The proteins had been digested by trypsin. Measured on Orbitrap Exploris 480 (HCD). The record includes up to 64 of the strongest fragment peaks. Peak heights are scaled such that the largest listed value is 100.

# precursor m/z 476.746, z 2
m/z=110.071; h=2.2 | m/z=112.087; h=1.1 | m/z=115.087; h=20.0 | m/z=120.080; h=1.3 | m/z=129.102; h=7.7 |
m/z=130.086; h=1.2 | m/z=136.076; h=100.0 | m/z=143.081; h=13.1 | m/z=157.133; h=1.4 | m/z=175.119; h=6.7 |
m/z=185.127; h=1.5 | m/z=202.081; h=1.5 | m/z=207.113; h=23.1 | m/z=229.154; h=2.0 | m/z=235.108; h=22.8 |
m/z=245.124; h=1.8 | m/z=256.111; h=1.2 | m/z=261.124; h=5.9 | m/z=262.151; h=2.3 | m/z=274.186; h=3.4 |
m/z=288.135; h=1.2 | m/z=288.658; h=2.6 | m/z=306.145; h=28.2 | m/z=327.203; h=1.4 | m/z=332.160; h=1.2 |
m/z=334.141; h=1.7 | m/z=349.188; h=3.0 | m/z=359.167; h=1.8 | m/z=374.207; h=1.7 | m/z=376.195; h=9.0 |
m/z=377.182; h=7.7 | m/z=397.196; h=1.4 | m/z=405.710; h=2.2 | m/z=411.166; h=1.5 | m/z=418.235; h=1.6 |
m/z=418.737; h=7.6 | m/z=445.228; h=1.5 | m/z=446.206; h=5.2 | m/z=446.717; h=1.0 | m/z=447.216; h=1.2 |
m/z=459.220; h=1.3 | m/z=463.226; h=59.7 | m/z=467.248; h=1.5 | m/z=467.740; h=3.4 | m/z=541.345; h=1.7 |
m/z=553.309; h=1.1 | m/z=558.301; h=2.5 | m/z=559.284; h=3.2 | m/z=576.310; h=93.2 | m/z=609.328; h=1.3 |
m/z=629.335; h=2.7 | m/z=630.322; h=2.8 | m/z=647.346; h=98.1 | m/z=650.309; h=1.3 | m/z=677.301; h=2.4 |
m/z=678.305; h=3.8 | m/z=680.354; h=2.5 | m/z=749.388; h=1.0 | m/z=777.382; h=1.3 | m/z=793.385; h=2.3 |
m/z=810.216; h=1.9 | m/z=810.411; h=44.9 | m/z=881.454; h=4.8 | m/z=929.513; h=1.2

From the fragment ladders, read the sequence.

A precursor at m/z 476.746 with charge 2+ means a neutral mass of 951.477 Da.

Series: y; read from: C-terminus; start: water plus a proton (19.018):
y1 175.119: +156.101 = R
y2 262.151: +87.032 = S
y3 376.195: +114.044 = N
y4 463.226: +87.031 = S
y5 576.310: +113.084 = L/I
y6 647.346: +71.036 = A
y7 810.411: +163.065 = Y
y8 881.454: +71.043 = A
MH+ minus the last y ion: 71.03 = A

From a start of one proton (1.007), the b ions read from the N-terminal end:
b2 143.081: +142.074 = a mass that would fit A + A
b3 306.145: +163.064 = Y
b4 377.182: +71.037 = A

The peptide that matches is AAYALSNSR, with a calculated mass of 951.477 Da. Note that the steps do not separate L from I.

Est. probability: 0.99
Peak identities: {"175.119": "y1+", "262.151": "y2+", "376.195": "y3+", "463.226": "y4+", "576.310": "y5+", "288.658": "y5++", "647.346": "y6+", "810.411": "y7+", "405.710": "y7++", "881.454": "y8+", "143.081": "b2+", "306.145": "b3+", "377.182": "b4+", "245.124": "y2-NH3+", "558.301": "y5-H2O+", "629.335": "y6-H2O+", "630.322": "y6-NH3+", "793.385": "y7-NH3+", "397.196": "y7-NH3++", "288.135": "b3-H2O+", "559.284": "b6-H2O+", "115.087": "a2+", "349.188": "a4+", "467.740": "parent-H2O++", "157.133": "int. AL-CO", "185.127": "int. AL", "202.081": "int. SN", "207.113": "int. AY-CO", "235.108": "int. AY", "112.087": "immonium R-NH3", "136.076": "immonium Y"}